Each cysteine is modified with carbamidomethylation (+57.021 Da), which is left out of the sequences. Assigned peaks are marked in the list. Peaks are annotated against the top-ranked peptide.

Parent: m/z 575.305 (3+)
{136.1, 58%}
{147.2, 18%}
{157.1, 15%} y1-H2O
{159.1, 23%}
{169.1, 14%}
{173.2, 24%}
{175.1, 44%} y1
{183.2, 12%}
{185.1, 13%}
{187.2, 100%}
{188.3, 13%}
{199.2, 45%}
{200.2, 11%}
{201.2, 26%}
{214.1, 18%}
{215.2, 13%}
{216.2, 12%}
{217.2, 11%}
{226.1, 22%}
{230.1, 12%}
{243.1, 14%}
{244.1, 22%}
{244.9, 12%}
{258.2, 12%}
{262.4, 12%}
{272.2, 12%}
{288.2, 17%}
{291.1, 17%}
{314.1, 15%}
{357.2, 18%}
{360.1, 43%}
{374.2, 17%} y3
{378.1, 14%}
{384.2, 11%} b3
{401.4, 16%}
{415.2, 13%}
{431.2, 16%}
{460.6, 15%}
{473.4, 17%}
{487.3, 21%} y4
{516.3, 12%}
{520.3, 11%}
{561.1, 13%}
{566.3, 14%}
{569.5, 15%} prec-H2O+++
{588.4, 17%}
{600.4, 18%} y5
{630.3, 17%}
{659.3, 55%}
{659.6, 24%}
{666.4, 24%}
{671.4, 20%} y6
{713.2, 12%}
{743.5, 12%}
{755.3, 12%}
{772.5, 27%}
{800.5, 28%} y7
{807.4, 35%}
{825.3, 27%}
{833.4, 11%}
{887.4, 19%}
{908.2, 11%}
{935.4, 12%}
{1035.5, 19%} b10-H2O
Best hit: VFHGGPETVEALLAQR
Confidence: 99%
Competing matches: none in contention
PTMs: none | Formula: C77H122N22O23 | Bond coverage: 7 of 15 | Organism: Prymnesium parvum

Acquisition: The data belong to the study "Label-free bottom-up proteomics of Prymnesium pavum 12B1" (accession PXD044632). Species of origin: Prymnesium parvum. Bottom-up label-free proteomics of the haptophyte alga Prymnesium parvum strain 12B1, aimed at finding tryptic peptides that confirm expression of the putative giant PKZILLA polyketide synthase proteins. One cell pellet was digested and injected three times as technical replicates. The sample: strain: 12B1; material: lyophilized cell pellet; extract: tryptic peptides (urea/SDS lysate). Digestion: trypsin. For these measurements the instrument was Orbitrap Fusion and fragmentation was done by HCD. Low-resolution MS/MS; allow 0.5 m/z on fragment masses.